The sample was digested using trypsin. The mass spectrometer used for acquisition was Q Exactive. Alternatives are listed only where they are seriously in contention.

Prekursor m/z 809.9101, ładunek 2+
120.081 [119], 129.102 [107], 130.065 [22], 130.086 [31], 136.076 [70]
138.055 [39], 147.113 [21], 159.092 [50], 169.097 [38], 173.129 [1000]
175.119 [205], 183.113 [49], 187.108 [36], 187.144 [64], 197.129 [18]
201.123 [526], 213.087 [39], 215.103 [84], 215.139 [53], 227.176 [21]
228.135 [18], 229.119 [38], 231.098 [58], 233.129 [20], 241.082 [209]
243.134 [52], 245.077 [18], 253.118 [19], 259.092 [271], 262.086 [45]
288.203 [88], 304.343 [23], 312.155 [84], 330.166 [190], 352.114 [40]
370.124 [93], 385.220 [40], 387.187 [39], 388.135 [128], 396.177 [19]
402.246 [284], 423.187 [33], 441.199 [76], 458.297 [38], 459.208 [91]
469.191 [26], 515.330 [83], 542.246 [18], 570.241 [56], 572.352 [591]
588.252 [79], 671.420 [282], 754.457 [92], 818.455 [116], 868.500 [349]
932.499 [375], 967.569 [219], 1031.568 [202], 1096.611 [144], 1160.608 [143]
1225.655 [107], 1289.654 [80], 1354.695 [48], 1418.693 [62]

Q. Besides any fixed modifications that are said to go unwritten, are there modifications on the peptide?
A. Yes, the peptide carries oxidation on M8.

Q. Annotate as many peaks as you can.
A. 175.119 (y1+), 288.203 (y2+), 402.246 (y3+), 515.330 (y4+), 572.352 (y5+), 671.420 (y6+), 818.455 (y7+), 932.499 (y8+), 1031.568 (y9+), 1160.608 (y10+), 1289.654 (y11+), 1418.693 (y12+), 201.123 (b2+), 330.166 (b3+), 459.208 (b4+), 588.252 (b5+), 385.220 (y3-NH3+), 754.457 (y7-CH4SO+), 868.500 (y8-CH4SO+), 967.569 (y9-CH4SO+), 1096.611 (y10-CH4SO+), 1225.655 (y11-CH4SO+), 1354.695 (y12-CH4SO+), 183.113 (b2-H2O+), 312.155 (b3-H2O+), 441.199 (b4-H2O+), 570.241 (b5-H2O+), 173.129 (a2+), 215.139 (internal-LE-CO), 228.135 (internal-IN), 229.119 (internal-EV), 231.098 (internal-EE-CO), 241.082 (internal-EE-H2O), 243.134 (internal-LE), 259.092 (internal-EE), 262.086 (internal-NM[Oxidation]), 370.124 (internal-EEE-H2O), 388.135 (internal-EEE)

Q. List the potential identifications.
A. SLEEEVNM[Oxidation]VGINLR
How sure: very high, 99%

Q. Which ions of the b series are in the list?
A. b2, b3, b4 and b5.